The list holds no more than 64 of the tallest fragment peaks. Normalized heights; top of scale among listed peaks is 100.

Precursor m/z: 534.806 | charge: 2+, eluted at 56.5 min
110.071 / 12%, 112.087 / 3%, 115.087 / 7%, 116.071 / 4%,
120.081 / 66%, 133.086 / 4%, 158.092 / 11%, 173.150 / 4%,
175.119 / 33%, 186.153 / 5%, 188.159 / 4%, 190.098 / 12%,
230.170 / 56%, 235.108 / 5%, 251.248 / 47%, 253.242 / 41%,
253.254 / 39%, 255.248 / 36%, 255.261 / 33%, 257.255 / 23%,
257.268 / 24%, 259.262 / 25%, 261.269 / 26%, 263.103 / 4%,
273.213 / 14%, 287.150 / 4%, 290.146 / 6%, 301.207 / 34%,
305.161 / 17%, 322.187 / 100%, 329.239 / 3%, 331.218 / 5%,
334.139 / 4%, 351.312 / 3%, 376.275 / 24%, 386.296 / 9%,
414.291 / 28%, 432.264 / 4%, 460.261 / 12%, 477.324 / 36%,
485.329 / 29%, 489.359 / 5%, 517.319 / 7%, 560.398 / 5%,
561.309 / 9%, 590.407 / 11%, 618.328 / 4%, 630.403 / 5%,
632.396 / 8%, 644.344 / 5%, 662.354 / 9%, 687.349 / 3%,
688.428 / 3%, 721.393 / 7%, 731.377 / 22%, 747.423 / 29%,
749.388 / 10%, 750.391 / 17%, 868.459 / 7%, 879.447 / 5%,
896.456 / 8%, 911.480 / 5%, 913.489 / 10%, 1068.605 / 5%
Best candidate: [TMT6plex]-AIAFDFR
Confidence in the match: high
Molecular formula: C48[13C]4H78N11[15N]O12
Bond coverage: 6 of 6
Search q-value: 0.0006
Protein: AB hydrolase-1 domain-containing protein (KIW84_057505, A0A9D4X193)
Residues: 55-61
Organism: Pisum sativum
Precursor neutral mass: 1067.597 Da
Peak identities: 112.087 [Imm-R-NH3], 120.081 [Imm-F], 158.092 [y1-NH3], 175.119 [y1], 230.170 [cleaved tag], 273.213 [a1], 301.207 [b1], 305.161 [y2-NH3], 322.187 [y2], 334.139 [internal-AFD], 386.296 [a2], 414.291 [b2], 485.329 [b3], 632.396 [b4], 747.423 [b5], 750.391 [y6-H2O], 1068.605 [precursor]

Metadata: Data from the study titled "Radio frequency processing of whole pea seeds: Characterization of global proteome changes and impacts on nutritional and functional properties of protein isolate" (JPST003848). Species: Lathyrus oleraceus subsp. oleraceus. Conditions of this sample: material: seed protein isolate. Proteolysis was carried out with trypsin. Instrument: Q Exactive.